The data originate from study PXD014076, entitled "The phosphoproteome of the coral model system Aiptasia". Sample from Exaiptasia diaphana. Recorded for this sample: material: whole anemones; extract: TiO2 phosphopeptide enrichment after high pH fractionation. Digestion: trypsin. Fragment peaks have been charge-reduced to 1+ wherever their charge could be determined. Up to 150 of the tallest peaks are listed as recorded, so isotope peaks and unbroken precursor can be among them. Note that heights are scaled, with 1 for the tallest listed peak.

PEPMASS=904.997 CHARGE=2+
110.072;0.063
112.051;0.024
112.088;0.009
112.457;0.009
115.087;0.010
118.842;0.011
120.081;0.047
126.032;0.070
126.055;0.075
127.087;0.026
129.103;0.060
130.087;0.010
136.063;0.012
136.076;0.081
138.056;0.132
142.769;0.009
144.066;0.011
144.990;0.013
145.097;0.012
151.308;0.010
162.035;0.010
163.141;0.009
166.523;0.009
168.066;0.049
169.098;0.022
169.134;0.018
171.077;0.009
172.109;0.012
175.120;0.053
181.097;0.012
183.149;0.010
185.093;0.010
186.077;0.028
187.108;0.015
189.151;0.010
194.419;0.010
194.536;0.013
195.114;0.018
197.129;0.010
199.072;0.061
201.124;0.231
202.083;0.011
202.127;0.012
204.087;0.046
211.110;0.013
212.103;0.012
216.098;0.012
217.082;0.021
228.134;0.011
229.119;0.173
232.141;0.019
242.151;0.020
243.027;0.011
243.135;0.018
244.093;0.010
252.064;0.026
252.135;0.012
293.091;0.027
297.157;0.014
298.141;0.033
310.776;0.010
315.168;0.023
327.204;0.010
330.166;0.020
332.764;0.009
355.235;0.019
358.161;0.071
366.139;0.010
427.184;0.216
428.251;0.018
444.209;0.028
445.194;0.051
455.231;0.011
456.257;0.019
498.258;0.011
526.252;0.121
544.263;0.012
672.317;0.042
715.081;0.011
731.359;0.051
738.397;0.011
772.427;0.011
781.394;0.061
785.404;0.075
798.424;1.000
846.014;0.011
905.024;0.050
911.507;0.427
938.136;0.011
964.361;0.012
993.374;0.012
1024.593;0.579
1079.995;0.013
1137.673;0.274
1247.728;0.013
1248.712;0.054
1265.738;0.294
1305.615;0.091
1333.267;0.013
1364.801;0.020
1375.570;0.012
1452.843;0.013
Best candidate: DIESVQIIIPQNQVGR
Chance of being right: 99%
PTMs: none | Elemental formula: C78H133N23O26 | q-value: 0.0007 | Protein: Rab GDP dissociation inhibitor (A0A913XNJ2) | Protein's organism: Exaiptasia diaphana | Measured neutral mass: 1807.979 Da
Assigned peaks: {"112.09": "Imm-R-NH3", "169.10": "internal-SV-H2O", "175.12": "y1", "187.11": "internal-SV", "199.07": "internal-ES-H2O", "201.12": "a2", "202.13": "a2+i", "211.11": "b2-H2O", "217.08": "internal-ES", "228.13": "internal-VQ", "229.12": "b2", "232.14": "y2", "242.15": "internal-QI", "243.14": "internal-IE", "297.16": "internal-SVQ-H2O", "315.17": "internal-SVQ", "330.17": "a3", "355.24": "internal-QII", "358.16": "b3", "427.18": "b4-H2O", "428.25": "internal-SVQI", "444.21": "internal-ESVQ", "445.19": "b4", "456.26": "y8^2", "526.25": "b5-H2O", "544.26": "b5", "672.32": "b6", "781.39": "y7-NH3", "785.40": "b7", "798.42": "y7", "911.51": "y8", "1024.59": "y9", "1137.67": "y10", "1248.71": "y11-NH3", "1265.74": "y11", "1364.80": "y12"}